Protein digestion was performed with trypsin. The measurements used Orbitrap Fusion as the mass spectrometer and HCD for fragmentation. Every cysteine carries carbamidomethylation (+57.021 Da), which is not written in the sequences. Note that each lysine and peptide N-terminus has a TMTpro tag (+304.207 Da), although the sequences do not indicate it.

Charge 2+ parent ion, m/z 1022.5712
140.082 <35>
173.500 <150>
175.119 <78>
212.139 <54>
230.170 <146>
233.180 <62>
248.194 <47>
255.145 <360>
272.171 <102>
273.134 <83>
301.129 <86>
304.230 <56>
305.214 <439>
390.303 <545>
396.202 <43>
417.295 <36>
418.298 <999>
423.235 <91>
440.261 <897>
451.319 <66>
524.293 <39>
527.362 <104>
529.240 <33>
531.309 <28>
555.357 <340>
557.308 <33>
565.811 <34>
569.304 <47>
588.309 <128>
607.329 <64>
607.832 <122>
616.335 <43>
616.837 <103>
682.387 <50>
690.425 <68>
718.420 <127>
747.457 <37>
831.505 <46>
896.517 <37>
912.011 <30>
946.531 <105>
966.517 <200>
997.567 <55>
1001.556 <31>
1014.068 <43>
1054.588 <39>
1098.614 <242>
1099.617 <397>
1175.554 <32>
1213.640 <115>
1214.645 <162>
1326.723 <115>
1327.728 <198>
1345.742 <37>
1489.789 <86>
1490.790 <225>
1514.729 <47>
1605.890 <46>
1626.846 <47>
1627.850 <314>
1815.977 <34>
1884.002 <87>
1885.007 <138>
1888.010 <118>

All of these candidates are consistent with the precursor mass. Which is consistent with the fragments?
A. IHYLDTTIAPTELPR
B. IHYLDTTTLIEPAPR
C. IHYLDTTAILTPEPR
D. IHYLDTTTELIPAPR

B, namely IHYLDTTTLIEPAPR. Compare the matched b and y ions: 15 for A, 18 for B, 15 for C and 16 for D.

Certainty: very strong, 99%
Identified fragments:
175.119 → y1
272.171 → y2
440.261 → y4
569.304 → y5
682.387 → y6
896.517 → y8
997.567 → y9
1098.614 → y10
1213.640 → y11
607.329 → y11 2+
1326.723 → y12
1489.789 → y13
1626.846 → y14
418.298 → b1
555.357 → b2
718.420 → b3
831.505 → b4
946.531 → b5
255.145 → y2-NH3
423.235 → y4-NH3
565.811 → b7-H2O 2+
616.335 → b8-H2O 2+
390.303 → a1
527.362 → a2
690.425 → a3
1014.068 → prec-NH3 2+
273.134 → internal HY-CO
301.129 → internal HY
529.240 → internal HYLD
305.214 → intact tag
1214.645 → y11 isotope